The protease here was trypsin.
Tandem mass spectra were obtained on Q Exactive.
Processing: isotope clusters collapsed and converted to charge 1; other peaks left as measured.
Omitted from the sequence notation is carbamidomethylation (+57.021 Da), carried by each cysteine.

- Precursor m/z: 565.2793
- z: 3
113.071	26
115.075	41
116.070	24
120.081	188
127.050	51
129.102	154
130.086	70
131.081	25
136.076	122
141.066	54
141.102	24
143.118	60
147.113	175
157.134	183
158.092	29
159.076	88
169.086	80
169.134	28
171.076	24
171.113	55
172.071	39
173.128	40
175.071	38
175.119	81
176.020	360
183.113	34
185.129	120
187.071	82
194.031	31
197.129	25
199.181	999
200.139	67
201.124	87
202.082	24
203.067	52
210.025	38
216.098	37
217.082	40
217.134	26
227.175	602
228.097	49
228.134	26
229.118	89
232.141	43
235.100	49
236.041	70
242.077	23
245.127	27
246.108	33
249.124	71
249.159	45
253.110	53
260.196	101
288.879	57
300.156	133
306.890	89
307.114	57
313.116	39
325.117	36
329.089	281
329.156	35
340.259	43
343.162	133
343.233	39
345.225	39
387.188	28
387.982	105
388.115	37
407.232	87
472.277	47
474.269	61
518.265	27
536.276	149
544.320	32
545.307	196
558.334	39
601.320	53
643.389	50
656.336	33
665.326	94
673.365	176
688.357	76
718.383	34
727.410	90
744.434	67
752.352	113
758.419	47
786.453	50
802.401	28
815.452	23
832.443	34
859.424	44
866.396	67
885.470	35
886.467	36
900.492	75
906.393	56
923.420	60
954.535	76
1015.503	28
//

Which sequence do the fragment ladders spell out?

Charge 3+ and m/z 565.2793 put the neutral mass of the precursor at 1692.816 Da.

y series, C-terminal residue first, counted from water plus a proton (19.018):
y1 147.113: +128.095 = K
y2 260.196: +113.083 = L/I
y3 407.232: +147.036 = M(+15.99)
y4 536.276: +129.044 = E
y5 665.326: +129.050 = E
y6 752.352: +87.026 = S
y7 866.396: +114.044 = N
y8 923.420: +57.024 = G
Step from the final y ion to the whole peptide (MH+): 770.40 = a gap, left open

The b ladder begins at 1.007 (a proton) and is read from the N-terminus:
b2 227.175: +226.168 = possibly L/I + L/I
b3 340.259: +113.084 = L/I

b 340.259 plus y 923.420 differs from the neutral mass plus two protons by 431.15 = a gap, left open

Partial sequence: [gap 226.168]L[gap 431.15]GNSEEM(+15.99)LK. Leu and Ile weigh the same, so both are written L.

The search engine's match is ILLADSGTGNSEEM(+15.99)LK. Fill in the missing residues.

226.168 Da is IL, whose residues add up to 226.168.
431.15 Da is ADSGT, whose residues add up to 431.165.
Calculated mass 1692.824 Da; observed 1692.816 Da.

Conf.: 0.99
What each peak is: 199.18 (a(2)), 227.18 (b(2)), 147.11 (y(1)), 129.10 (y(1)-H2O), 536.28 (y(4)), 300.16 (internal LAD), 752.35 (y(6)), 260.20 (y(2)), 665.33 (y(5)), 407.23 (y(3)), 130.09 (y(1)-NH3), 866.40 (y(7)), 923.42 (y(8)), 906.39 (y(8)-NH3), 601.32 (y(5)-CH4SO), 228.10 (internal SGT-H2O), 472.28 (y(4)-CH4SO), 340.26 (b(3)), 343.23 (y(3)-CH4SO), 216.10 (internal GTG), 246.11 (internal SGT), 387.19 (internal LADS), 518.27 (y(4)-H2O)